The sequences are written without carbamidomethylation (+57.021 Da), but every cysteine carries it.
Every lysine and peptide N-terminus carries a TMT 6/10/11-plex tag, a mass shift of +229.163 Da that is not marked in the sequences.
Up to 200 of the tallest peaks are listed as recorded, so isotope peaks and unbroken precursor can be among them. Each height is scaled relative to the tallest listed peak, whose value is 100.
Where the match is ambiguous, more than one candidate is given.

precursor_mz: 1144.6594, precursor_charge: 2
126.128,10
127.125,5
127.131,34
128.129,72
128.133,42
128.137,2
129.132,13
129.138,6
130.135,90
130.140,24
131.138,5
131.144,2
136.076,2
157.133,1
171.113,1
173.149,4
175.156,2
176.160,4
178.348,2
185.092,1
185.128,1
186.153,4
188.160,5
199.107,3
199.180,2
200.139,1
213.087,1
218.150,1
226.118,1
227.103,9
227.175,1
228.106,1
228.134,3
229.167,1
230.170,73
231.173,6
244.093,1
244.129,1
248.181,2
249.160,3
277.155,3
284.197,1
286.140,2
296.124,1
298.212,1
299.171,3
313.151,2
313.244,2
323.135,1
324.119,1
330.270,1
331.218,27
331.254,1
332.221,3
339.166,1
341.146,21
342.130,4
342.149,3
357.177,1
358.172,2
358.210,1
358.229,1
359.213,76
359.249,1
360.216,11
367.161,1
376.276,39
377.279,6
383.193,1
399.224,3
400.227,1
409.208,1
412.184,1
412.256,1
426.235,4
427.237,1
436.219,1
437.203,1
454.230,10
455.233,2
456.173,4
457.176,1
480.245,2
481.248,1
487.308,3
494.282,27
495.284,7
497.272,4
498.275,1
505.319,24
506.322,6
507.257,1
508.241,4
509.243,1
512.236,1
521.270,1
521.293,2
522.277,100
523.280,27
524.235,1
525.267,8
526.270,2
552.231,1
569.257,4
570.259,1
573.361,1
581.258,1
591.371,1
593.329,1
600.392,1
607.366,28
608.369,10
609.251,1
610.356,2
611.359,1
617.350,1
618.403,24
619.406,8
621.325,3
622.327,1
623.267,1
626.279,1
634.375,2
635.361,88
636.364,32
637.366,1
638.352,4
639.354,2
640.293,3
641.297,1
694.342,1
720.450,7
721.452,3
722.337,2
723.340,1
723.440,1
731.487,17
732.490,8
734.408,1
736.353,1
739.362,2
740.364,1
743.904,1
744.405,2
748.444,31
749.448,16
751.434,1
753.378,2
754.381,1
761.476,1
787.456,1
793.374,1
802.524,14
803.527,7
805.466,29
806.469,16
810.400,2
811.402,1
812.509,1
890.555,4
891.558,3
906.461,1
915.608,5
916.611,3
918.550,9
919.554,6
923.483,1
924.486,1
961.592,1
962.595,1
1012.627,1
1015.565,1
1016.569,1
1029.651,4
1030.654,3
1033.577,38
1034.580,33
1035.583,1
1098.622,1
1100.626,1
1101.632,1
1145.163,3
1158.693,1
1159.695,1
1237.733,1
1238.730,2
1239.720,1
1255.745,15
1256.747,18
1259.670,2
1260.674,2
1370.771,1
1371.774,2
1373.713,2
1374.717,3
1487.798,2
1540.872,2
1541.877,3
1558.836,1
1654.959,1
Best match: EYLIGLDPENLALLEK, probability 0.99
Formula: C100[13C]8H176N20[15N]2O31
Monoisotopic mass: 2287.3081 Da
Precursor error: -1.7 ppm
Matched intensity: 91%
Protein match: Peroxisomal carnitine O-octanoyltransferase (CROT, Q9UKG9)
Organism: Homo sapiens
Precursor neutral mass: 2287.304 Da
Residues the ladder does not order: none
Identified fragments:
376.28  y1
505.32  y2
618.40  y3
731.49  y4
802.52  y5
915.61  y6
1029.65  y7
1158.69  y8
1255.75  y9
1370.77  y10
1540.87  y12
359.21  b1
522.28  b2
635.36  b3
748.44  b4
805.47  b5
918.55  b6
1033.58  b7
1259.67  b9
1373.71  b10
359.25  y1-NH3
487.31  y2-H2O
600.39  y3-H2O
1012.63  y7-NH3
1237.73  y9-H2O
1238.73  y9-NH3
617.35  b3-H2O
787.46  b5-H2O
1015.57  b7-H2O
331.22  a1
494.28  a2
607.37  a3
720.45  a4
890.56  a6
157.13  internal LA-CO
171.11  internal IG
185.09  internal DP-CO
185.13  internal LA
199.11  internal PE-CO
199.18  internal LI-CO
200.14  internal NL-CO
213.09  internal DP
227.10  internal PE
227.18  internal LI
228.13  internal NL
244.09  internal EN
249.16  internal YL-CO
277.16  internal YL
284.20  internal LIG
286.14  internal GLD
298.21  internal LAL
299.17  internal NLA
323.14  internal PEN-H2O
324.12  internal DPE-H2O
339.17  internal ENL-H2O
341.15  internal PEN
342.13  internal DPE
357.18  internal ENL
383.19  internal GLDP
399.22  internal IGLD
412.26  internal NLAL
454.23  internal PENL
456.17  internal DPEN
525.27  internal PENLA
638.35  internal PENLAL
136.08  imm Y
230.17  cleaved tag
126.13  reporter ion
127.13  reporter ion
127.13  reporter ion
128.13  reporter ion
128.13  reporter ion
128.14  reporter ion
129.13  reporter ion
129.14  reporter ion
130.14  reporter ion
130.14  reporter ion
131.14  reporter ion
131.14  reporter ion
228.11  internal PE isotope
231.17  cleaved tag isotope
332.22  a1 isotope
342.15  internal PEN isotope
360.22  b1 isotope
377.28  y1 isotope
400.23  internal IGLD isotope
455.23  internal PENL isotope
457.18  internal DPEN isotope
495.28  a2 isotope
506.32  y2 isotope
523.28  b2 isotope
526.27  internal PENLA isotope
608.37  a3 isotope
619.41  y3 isotope
636.36  b3 isotope
637.37  b3 2nd isotope
639.35  internal PENLAL isotope
721.45  a4 isotope
732.49  y4 isotope
749.45  b4 isotope
803.53  y5 isotope
806.47  b5 isotope
891.56  a6 isotope
916.61  y6 isotope
919.55  b6 isotope
1016.57  b7-H2O isotope
1030.65  y7 isotope
1034.58  b7 isotope
1035.58  b7 2nd isotope
1159.70  y8 isotope
1256.75  y9 isotope
1260.67  b9 isotope
1371.77  y10 isotope
1374.72  b10 isotope
1541.88  y12 isotope

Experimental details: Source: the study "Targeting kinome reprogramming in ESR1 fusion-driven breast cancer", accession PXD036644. The study's record names Homo sapiens and Mus musculus. Sample conditions: material: patient-derived xenograft tumor; clinical group: ER-positive breast cancer; fraction: 05. Proteolysis: trypsin. These are HCD spectra acquired on LTQ Orbitrap.